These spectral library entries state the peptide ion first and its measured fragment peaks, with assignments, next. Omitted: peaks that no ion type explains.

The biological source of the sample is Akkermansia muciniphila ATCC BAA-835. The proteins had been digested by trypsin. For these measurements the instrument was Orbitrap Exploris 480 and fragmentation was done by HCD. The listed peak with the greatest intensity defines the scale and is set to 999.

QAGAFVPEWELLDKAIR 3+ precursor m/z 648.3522
(101.071 82) = a1
(102.055 37) = E immonium
(120.081 283) = F immonium
(159.092 185) = W immonium
(172.108 137) = a2
(175.119 87) = y1
(182.093 54) = b2-H2O
(183.076 67) = b2-NH3
(199.108 97) = int(PE-CO)
(200.103 105) = b2
(219.149 84) = int(FV-CO)
(227.103 204) = int(PE)
(240.098 41) = b3-NH3
(247.144 31) = int(FV)
(276.134 178) = int(GAF)
(310.152 51) = b4-H2O
(311.135 369) = b4-NH3
(316.130 41) = int(EW)
(359.242 65) = y3
(375.200 30) = int(GAFV)
(413.182 112) = int(PEW)
(414.770 61) = y7(2+)
(458.204 181) = b5-NH3
(479.293 30) = y8(2+)
(487.336 228) = y4
(542.223 123) = int(PEWE)
(556.288 241) = b6-H2O
(563.816 33) = y9-NH3(2+)
(572.329 176) = y9(2+)
(602.361 235) = y5
(627.846 31) = y10-H2O(2+)
(628.341 35) = y10-NH3(2+)
(636.851 84) = y10(2+)
(642.349 204) = precursor-H2O(3+)
(655.305 53) = int(PEWEL)
(685.377 999) = y11(2+)
(715.446 284) = y6
(734.912 152) = y12(2+)
(782.384 141) = b8-H2O
(808.446 36) = y13(2+)
(828.531 282) = y7
(957.574 232) = y8
(968.454 43) = b9-H2O
(1097.509 73) = b10-H2O
(1143.652 249) = y9
(1272.695 76) = y10
(1369.752 314) = y11
Match probability: 0.99